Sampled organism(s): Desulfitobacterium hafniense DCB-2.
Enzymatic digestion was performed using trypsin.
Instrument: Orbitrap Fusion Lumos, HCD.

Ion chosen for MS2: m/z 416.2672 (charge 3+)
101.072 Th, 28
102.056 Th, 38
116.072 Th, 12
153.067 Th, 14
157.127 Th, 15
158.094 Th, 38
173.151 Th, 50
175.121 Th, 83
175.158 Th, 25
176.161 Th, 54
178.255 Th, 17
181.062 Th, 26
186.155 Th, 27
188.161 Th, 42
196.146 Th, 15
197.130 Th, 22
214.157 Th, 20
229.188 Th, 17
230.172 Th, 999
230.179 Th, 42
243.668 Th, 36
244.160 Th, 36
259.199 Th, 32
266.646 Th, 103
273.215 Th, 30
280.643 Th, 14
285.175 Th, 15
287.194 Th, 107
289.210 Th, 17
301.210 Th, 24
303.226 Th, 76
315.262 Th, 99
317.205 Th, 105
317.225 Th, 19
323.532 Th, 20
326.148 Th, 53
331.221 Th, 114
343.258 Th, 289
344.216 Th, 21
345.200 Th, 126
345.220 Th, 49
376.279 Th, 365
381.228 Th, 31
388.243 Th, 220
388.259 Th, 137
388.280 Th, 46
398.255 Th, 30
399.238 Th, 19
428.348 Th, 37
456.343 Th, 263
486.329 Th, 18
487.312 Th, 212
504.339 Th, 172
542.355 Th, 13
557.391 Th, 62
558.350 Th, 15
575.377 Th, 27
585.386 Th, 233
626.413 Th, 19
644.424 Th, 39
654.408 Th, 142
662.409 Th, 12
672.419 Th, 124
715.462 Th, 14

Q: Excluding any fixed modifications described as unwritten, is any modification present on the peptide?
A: Yes - a TMT 6/10/11-plex tag on the N-terminus and a TMT 6/10/11-plex tag on K7.

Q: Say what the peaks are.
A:
376.279 y(1) +K(+229.16)
504.339 y(2) +Q
575.377 y(3) +A
662.409 y(4) +S
343.258 b(1) +(+229.16)-L
456.343 b(2) +L
585.386 b(3) +E
672.419 b(4) +S
486.329 y(2)-H2O
487.312 y(2)-NH3
244.160 y(2)-NH3++
558.350 y(3)-NH3
654.408 b(4)-H2O
315.262 a(1)
428.348 a(2)
557.391 a(3)
644.424 a(4)
101.072 Imm-Q
102.056 Imm-E
230.172 whole tag

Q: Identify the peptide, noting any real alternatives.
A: (+229.16)-LLESAQK(+229.16) - 0.99

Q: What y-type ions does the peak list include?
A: y1, y2, y3 and y4.

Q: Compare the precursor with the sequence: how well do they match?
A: Compared with the calculated m/z (416.2639), the error amounts to +8.0 ppm.

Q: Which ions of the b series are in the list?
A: b1, b2, b3 and b4.

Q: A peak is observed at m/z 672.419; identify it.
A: At m/z 672.419 the ion is b(4), which denotes the first 4 residues (LLES), charge 1+.